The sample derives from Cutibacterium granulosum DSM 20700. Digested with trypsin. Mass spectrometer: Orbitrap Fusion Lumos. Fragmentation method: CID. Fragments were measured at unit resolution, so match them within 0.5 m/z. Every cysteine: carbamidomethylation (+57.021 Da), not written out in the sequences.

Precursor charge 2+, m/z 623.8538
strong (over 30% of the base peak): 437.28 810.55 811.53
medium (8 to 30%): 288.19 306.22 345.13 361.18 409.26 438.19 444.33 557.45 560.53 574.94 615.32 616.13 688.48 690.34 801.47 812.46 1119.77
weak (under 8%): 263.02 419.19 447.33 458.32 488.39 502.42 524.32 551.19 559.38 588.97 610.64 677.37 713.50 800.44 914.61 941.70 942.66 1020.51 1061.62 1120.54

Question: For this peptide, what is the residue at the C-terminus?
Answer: R, that is, arginine.

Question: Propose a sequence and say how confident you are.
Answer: ASFMPGVLVAVR
Match confidence: 0.99

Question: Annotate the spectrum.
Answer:
345.13,y3
444.33,y4
557.45,y5
713.50,y7
810.55,y8
941.70,y9
306.22,b3
437.28,b4
690.34,b7
288.19,b3-H2O
419.19,b4-H2O
409.26,a4
438.19,b4 isotope
811.53,y8 isotope

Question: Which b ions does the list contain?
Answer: b3, b4 and b7.

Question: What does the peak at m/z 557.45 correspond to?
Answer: m/z 557.45 is identified as y5, representing the last 5 residues (LVAVR), charge 1+.

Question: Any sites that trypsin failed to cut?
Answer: No missed sites.

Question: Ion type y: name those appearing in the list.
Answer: y3, y4, y5, y7, y8 and y9.